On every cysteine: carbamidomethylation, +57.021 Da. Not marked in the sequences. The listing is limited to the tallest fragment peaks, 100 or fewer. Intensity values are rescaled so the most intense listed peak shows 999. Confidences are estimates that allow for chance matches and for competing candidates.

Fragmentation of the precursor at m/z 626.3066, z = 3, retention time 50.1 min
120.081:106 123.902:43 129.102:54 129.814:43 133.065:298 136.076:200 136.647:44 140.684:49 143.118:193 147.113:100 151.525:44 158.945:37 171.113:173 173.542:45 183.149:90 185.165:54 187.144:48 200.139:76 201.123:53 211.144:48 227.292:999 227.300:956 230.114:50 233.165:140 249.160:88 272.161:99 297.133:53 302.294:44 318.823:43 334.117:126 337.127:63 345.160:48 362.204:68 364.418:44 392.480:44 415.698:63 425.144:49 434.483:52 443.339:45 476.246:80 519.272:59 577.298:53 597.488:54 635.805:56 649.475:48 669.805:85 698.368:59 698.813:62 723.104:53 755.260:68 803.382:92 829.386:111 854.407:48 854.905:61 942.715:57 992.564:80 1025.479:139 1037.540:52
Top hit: AVTPLGPPDAEYW[Trp->Kynurenin]NSQK - 40%
Observed mass: 1875.898 Da
Matched peaks: Y immonium = 136.076, a2+ = 143.118, b2+ = 171.113, y6+ = 829.386, y1+ = 147.113, b3+ = 272.161, y14++ = 803.382, y11++ = 669.805, y4+ = 476.246, y3+ = 362.204, y1-H2O+ = 129.102, int(PLGPPD) = 577.298, y4-NH3++ = 230.114

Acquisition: The sample comes from Homo sapiens. The peptides come from proteins digested with trypsin. The fragmentation method was HCD, and the measurements were made on Orbitrap Exploris 480.